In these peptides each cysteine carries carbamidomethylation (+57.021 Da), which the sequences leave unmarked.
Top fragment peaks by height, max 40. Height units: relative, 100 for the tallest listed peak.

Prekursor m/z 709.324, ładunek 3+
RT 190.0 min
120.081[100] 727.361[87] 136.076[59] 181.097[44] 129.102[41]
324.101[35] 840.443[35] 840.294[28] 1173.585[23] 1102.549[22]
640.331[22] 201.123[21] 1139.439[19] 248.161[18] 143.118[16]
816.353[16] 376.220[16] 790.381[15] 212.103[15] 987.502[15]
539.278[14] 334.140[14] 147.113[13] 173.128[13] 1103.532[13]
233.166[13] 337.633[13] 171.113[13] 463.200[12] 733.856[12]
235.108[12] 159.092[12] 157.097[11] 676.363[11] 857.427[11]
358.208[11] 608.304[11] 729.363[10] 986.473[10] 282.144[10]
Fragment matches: 147.11 is y1; 248.16 is y2; 376.22 is y3; 539.28 is y4; 640.33 is y5; 727.36 is y6; 840.44 is y7; 987.50 is y8; 1102.55 is y9; 1173.59 is y10; 324.10 is b2; 840.29 is b7; 1139.44 is b10; 129.10 is y1-H2O; 358.21 is y3-H2O; 143.12 is int GI-CO; 171.11 is int GI; 173.13 is int LS-CO; 201.12 is int LS; 334.14 is int ADF; 120.08 is imm(F); 136.08 is imm(Y)
Proposed peptides:
1. YCPTTCGIADFLSTYQTK, 0.99
Mods: only the fixed ones; Elemental formula: C93H140N22O31S2; Calculated monoisotopic mass: 2124.9496 Da; Bonds covered: 12 of 17; Organism: Homo sapiens; Order taken from the database: Y1-C2, P3-G7

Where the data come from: Source organism: Homo sapiens. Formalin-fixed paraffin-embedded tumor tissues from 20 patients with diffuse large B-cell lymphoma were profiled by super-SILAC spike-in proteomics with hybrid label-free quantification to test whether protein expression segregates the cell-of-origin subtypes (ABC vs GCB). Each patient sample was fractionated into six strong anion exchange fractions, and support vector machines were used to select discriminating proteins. Tandem mass spectra were obtained by HCD.